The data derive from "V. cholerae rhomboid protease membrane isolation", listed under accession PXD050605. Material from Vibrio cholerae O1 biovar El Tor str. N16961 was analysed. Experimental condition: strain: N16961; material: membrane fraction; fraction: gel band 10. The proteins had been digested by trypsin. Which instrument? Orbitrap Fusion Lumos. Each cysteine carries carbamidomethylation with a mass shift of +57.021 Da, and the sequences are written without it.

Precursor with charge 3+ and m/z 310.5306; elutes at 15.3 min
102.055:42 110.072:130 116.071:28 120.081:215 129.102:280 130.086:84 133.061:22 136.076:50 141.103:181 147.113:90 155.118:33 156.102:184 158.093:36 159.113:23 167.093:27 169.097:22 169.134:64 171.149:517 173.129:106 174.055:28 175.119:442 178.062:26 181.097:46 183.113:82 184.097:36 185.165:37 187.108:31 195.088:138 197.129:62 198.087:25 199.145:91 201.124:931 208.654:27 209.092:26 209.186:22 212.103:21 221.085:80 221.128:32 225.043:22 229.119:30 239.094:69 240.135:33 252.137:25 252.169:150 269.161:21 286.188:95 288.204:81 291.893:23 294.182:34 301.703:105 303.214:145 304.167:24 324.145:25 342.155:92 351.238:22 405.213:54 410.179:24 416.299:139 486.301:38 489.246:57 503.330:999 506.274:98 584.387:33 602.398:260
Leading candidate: DIVVSIKR
Conf.: 0.99
Calculated mass: 928.5706 Da; Precursor mass error: -0.6 ppm; Explained intensity: 59%; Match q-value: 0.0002; From protein: Methyl-accepting chemotaxis protein (VC_0098, Q9KVP3); Protein positions: 525-532; Organism: Vibrio cholerae; Observed mass: 928.570 Da; Order not fixed by the main ion series: D1-I2
Fragment ions: 503.330: y4, 201.124: a2, 171.149: VV-CO internal, 175.119: y1, 602.398: y5, 252.169: y4++, 303.214: y2, 416.299: y3, 301.703: y5++, 286.188: y2-NH3, 199.145: VV internal, 486.301: y4-NH3, 158.093: y1-NH3, 584.387: y5-H2O, 187.108: VS internal, 229.119: b2, 208.654: y3++, 159.113: VS-CO internal, 169.097: VS-H2O internal, 351.238: y6++